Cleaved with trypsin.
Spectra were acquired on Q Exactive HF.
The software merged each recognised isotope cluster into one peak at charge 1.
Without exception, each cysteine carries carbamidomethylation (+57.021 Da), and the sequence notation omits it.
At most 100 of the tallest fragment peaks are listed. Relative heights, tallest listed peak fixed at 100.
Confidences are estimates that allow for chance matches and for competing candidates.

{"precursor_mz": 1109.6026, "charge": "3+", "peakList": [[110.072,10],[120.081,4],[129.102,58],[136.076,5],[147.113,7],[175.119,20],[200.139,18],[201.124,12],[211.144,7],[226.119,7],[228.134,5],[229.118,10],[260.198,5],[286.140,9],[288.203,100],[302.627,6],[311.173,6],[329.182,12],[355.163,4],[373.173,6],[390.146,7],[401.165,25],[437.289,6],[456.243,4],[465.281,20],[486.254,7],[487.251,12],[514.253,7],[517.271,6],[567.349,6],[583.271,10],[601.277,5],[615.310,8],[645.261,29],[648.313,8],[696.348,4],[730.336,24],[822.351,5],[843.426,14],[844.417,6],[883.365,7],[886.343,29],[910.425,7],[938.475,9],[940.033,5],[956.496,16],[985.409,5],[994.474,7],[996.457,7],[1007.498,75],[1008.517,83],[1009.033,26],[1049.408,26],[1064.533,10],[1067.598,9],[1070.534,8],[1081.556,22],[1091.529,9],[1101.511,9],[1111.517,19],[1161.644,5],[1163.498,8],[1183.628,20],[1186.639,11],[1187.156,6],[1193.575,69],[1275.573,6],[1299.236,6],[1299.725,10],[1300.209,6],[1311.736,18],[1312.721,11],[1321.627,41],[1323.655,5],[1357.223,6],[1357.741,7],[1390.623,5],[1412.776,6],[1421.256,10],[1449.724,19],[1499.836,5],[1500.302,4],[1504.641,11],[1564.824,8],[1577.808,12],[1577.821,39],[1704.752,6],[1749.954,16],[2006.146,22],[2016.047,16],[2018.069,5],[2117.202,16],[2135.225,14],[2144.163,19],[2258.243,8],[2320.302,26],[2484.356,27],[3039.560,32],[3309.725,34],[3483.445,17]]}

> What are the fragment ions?
175.119 y1 +R
288.203 y2 +L
517.271 y4 +ND
648.313 y5 +M
1007.498 y8 +PYV
1193.575 y9 +W
1321.627 y10 +Q
1449.724 y11 +K
1577.821 y12 +K
2016.047 y16
2144.163 y17 +K
2484.356 y20 +LNL
1299.236 y21++ +I
200.139 b2 +AK
329.182 b3 +E
487.251 b5 +SA
615.310 b6 +Q
730.336 b7 +D
843.426 b8 +I
956.496 b9 +L
1070.534 b10 +N
1183.628 b11 +L
1311.736 b12 +K
1749.954 b16
2006.146 b18 +KK
1067.598 b19++ +Q
2320.302 b20 +W
3039.560 b26
311.173 b3-H2O
2117.202 b19-NH3
201.124 DI-CO internal
211.144 PL internal
228.134 LN internal
229.118 DI internal
456.243 DILN internal
567.349 PLIDK internal
136.076 Imm-Y

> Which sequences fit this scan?
1. AKESAQDILNLKPLIDKKQWPYVMNDLR [99%]